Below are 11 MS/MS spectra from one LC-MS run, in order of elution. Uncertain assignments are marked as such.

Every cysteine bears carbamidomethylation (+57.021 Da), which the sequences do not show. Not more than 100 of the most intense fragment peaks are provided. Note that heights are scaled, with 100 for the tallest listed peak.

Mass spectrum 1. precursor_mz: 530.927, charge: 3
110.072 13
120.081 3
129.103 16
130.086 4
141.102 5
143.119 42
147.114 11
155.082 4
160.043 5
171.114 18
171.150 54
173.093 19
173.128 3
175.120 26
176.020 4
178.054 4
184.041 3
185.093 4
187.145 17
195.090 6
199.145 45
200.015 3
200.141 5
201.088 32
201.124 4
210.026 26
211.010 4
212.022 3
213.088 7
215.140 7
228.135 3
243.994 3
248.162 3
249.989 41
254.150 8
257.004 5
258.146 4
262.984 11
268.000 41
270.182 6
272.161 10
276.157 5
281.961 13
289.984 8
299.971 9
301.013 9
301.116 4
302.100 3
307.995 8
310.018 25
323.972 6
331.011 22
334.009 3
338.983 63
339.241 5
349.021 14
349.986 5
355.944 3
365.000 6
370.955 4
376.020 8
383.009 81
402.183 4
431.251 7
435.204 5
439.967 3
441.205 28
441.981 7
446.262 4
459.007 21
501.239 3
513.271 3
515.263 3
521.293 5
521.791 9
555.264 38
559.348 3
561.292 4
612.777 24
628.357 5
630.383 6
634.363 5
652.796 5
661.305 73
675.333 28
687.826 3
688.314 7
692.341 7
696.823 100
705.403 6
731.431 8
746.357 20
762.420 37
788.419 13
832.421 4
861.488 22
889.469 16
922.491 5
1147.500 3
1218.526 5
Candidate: VVAPDTCRPFSADR (95%)
Intensity explained: 31%
Fragment ions:
- 175.120: y1
- 692.341: y6
- 555.264: y9^2+
- 612.777: y10^2+
- 661.305: y11^2+
- 441.205: y11^3+
- 696.823: y12^2+
- 746.357: y13^2+
- 199.145: b2
- 270.182: b3
- 652.796: y11-NH3^2+
- 688.314: y12-NH3^2+
- 171.150: a2
- 120.081: imm F
Looks chimeric with: GLTLNDAVEK, 2+, precursor 530.29. Ions: y1 147.114, b2 171.114, b3 272.161, y2 276.157, y4 446.262, y5 561.292, y6 675.333, y7 788.419, y8 889.469

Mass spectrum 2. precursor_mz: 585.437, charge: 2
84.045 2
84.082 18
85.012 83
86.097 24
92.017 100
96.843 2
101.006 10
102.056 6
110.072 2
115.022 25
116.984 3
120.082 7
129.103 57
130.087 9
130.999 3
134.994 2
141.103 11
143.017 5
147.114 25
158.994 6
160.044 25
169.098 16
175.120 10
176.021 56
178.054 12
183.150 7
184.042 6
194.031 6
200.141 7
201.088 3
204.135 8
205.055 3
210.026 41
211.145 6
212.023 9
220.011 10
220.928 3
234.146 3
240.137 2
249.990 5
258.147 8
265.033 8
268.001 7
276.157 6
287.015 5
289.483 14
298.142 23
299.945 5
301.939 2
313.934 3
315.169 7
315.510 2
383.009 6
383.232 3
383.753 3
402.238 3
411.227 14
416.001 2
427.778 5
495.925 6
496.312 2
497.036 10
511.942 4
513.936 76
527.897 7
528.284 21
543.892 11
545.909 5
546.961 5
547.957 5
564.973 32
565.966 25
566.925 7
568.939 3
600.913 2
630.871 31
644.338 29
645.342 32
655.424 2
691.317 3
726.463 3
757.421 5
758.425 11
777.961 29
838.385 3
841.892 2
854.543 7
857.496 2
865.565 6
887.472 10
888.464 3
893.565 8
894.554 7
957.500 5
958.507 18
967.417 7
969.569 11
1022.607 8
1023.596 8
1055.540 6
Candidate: unknown

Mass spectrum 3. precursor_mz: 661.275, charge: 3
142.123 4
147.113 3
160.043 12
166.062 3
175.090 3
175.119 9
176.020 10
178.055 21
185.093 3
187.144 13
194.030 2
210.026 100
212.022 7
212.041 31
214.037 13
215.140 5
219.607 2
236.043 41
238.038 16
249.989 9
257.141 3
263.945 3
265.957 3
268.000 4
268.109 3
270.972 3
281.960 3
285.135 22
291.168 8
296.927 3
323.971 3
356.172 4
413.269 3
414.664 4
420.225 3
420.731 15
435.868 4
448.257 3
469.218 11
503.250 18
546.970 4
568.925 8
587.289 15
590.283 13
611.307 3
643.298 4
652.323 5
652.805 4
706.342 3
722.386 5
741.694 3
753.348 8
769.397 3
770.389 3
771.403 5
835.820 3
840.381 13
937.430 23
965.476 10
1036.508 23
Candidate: not identified

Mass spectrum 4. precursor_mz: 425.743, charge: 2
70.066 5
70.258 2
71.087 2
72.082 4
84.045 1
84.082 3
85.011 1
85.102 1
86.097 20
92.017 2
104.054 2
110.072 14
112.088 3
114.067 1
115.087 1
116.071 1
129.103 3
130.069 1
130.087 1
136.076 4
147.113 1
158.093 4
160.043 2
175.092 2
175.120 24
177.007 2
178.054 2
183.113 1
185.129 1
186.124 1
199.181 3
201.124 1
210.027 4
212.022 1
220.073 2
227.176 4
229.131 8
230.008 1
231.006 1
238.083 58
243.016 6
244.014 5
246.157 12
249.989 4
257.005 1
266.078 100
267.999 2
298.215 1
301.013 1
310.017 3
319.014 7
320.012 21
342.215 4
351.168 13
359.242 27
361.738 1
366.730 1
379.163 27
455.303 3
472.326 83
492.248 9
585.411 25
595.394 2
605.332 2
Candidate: SIGAYLAR (40%) or something unlisted (60%)
Fragment ions:
- 175.120: y1
- 246.157: y2
- 359.242: y3
- 201.124: b2
- 492.248: b5
- 605.332: b6
- 158.093: y1-NH3
- 229.131: y2-NH3
- 342.215: y3-NH3
- 183.113: b2-H2O
- 86.097: imm L/I
- 112.088: imm R-NH3
- 136.076: imm Y

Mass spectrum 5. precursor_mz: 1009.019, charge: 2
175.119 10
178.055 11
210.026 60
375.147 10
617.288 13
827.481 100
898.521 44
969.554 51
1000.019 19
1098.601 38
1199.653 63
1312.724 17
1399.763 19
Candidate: not identified

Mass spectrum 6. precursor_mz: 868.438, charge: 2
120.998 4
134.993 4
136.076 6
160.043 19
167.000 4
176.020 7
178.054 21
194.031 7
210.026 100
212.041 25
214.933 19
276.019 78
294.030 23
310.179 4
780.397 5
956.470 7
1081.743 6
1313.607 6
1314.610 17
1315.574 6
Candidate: DGRIEQVGTPMELYK (60%) or something unlisted (40%)
Fragment ions:
- 310.179: y2
- 780.397: y6
- 956.470: b9
- 1313.607: b12
- 136.076: imm Y

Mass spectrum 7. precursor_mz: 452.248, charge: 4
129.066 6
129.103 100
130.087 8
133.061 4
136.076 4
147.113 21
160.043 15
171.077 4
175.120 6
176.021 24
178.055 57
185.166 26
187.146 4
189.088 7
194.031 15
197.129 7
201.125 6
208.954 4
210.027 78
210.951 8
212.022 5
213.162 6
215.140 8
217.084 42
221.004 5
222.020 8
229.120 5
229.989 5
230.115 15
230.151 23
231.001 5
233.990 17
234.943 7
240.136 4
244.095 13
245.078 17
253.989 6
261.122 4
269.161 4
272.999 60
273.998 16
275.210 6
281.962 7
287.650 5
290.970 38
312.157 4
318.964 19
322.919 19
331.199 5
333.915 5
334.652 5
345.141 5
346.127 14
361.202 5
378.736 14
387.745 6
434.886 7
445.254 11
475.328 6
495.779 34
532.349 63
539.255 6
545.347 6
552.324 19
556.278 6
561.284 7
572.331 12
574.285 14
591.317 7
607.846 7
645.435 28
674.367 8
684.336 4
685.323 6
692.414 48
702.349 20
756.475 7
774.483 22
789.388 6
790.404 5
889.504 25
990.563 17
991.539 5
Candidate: unknown

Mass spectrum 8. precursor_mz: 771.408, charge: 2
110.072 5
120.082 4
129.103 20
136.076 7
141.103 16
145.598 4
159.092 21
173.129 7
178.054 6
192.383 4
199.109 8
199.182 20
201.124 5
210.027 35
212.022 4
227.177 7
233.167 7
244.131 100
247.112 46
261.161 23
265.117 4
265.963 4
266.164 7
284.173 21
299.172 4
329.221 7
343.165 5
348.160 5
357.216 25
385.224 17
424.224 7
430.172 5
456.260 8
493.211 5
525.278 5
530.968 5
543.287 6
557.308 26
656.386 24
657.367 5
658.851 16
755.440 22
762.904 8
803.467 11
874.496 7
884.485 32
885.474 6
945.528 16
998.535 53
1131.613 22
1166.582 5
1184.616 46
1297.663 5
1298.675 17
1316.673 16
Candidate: SGVLWNEVVTATHK picked at isotope +1 (90%)
Intensity explained: 52%
Fragment ions:
- 284.173: y2
- 385.224: y3
- 456.260: y4
- 557.308: y5
- 755.440: y7
- 884.485: y8
- 998.535: y9
- 1184.616: y10
- 244.131: b3
- 357.216: b4
- 129.103: y1-H2O
- 266.164: y2-H2O
- 329.221: a4
- 173.129: internal VT-CO
- 201.124: internal VT
- 343.165: internal NEV
- 430.172: internal WNE
- 110.072: imm H
- 159.092: imm W

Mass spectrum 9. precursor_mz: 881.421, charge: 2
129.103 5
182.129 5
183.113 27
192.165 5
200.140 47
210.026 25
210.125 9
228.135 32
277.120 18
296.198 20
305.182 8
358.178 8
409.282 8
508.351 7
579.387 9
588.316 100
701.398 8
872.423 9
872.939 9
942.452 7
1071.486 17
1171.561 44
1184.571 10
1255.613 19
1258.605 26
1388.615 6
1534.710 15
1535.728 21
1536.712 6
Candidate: no confident match

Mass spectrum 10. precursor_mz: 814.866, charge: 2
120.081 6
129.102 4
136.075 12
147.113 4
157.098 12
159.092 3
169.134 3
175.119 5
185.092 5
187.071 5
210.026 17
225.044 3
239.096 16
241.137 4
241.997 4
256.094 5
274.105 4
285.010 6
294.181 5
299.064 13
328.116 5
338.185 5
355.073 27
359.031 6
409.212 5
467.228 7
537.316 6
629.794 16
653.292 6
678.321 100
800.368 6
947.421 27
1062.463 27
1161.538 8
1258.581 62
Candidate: no reliable match

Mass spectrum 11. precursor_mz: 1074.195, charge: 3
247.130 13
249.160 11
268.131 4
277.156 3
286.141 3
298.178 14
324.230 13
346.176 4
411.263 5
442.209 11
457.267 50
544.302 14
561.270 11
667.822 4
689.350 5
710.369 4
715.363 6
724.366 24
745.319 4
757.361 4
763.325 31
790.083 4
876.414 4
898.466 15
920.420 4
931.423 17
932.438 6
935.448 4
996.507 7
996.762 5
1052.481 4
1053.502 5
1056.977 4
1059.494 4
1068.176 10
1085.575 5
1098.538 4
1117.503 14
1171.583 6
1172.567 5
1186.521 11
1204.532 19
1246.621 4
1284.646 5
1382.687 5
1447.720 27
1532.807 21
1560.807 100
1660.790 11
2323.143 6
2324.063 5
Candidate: LYSVDLTGRNEQAIPTSGFASDPAWSPLLD (90%)
Intensity explained: 65%
Fragment ions:
- 247.130: y2
- 457.267: y4
- 544.302: y5
- 898.466: y8
- 1171.583: y11
- 1660.790: y16
- 277.156: b2
- 1447.720: b13
- 724.366: b13^2+
- 1560.807: b14
- 2323.143: b22
- 1382.687: b26^2+
- 346.176: b3-H2O
- 715.363: b13-H2O^2+
- 249.160: a2
- 1532.807: a14
- 268.131: internal PTS-H2O
- 286.141: internal PTS
- 298.178: internal SPL
- 324.230: internal PLL
- 411.263: internal SPLL
- 442.209: internal PAWS
- 561.270: internal PTSGFA

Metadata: Proteolysis was carried out with trypsin. The mass spectrometer was Q Exactive.